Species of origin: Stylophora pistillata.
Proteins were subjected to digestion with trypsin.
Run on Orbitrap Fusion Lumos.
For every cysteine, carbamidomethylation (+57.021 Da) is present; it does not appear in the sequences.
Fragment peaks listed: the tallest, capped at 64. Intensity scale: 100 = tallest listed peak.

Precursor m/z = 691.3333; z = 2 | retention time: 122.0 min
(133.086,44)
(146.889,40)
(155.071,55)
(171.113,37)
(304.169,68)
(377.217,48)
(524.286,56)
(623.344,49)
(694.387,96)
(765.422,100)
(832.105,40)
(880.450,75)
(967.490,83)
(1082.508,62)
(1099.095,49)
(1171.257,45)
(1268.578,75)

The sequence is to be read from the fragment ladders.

The precursor has m/z 691.3333 and charge 2+, which gives a neutral mass of 1380.652 Da.

Series: y; read from: C-terminus; start: water plus a proton (19.018):
y? 377.217: +358.199 = a gap (residues unknown)
y? 524.286: +147.069 = F
y? 623.344: +99.058 = V
y? 694.387: +71.043 = A
y? 765.422: +71.035 = A
y? 880.450: +115.028 = D
y? 967.490: +87.040 = S
y? 1082.508: +115.018 = D
y? 1268.578: +186.070 = a gap that may be W, or A + D, or E + G (this step gives no order)
Interval from the last y ion to the full peptide (MH+): 113.08 = L/I

So far the sequence reads L<186.070>DSDAAVF<358.199>, with masses in place of the unread parts. Read L as L or I.

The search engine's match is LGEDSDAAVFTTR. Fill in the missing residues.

GE accounts for the 186.070 gap (calc. 186.064).
TTR accounts for the 358.199 gap (calc. 358.196).
Calculated mass 1380.652 Da; observed 1380.652 Da.

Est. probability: 0.99
What each peak is:
| m/z | ion |
|---|---|
| 377.217 | y3 +TTR |
| 524.286 | y4 +F |
| 623.344 | y5 +V |
| 694.387 | y6 +A |
| 765.422 | y7 +A |
| 880.450 | y8 +D |
| 967.490 | y9 +S |
| 1082.508 | y10 +D |
| 1268.578 | y12 +GE |
| 171.113 | b2 +LG |